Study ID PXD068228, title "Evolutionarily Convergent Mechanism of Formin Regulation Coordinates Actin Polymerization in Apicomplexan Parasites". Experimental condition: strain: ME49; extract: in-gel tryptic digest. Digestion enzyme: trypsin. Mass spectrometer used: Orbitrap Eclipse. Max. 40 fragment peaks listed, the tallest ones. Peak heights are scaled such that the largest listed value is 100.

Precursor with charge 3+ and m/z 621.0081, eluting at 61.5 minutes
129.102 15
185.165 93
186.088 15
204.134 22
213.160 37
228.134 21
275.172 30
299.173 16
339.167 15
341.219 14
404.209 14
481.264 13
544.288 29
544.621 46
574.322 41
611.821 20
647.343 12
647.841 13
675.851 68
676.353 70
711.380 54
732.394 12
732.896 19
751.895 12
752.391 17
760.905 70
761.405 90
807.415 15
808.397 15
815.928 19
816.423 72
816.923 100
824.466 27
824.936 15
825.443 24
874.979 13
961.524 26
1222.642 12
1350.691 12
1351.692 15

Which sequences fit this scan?
IVQGIGANFHIHGLEAGK
Conf.: confident, 99%

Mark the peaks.
y16-NH3²⁺ iso1 at 816.923, a2 at 185.165, y15²⁺ iso1 at 761.405, y16-NH3²⁺ at 816.423, y15²⁺ at 760.905, y13²⁺ iso1 at 676.353, y13²⁺ at 675.851, y7 at 711.380, y6 at 574.322, b2 at 213.160, y3 at 275.172, y8 at 824.466, y9 at 961.524, y16²⁺ iso1 at 825.443, y2 at 204.134, internal VQ at 228.134, y11²⁺ at 611.821, y16-H2O²⁺ at 815.928, y14²⁺ iso1 at 732.896, y15-NH3²⁺ at 752.391, internal QGI at 299.173, internal QG at 186.088, y16²⁺ at 824.936, y1-H2O at 129.102, y13 iso1 at 1351.692, b3 at 341.219, y4 at 404.209, y9²⁺ at 481.264, y12²⁺ iso1 at 647.841, y12²⁺ at 647.343, y13 at 1350.691, y14²⁺ at 732.394, y11 at 1222.642, y15-H2O²⁺ at 751.895

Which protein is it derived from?
Uncharacterized protein (TGME49_214575, A0A125YQL5), residues 41 to 58.

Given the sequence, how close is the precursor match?
The calculated m/z equals 621.0075; accordingly, the error equals +1.0 ppm.

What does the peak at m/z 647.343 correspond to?
m/z 647.343 is identified as y12²⁺, representing the last 12 residues (ANFHIHGLEAGK), charge 2+.

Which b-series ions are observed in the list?
b2 and b3.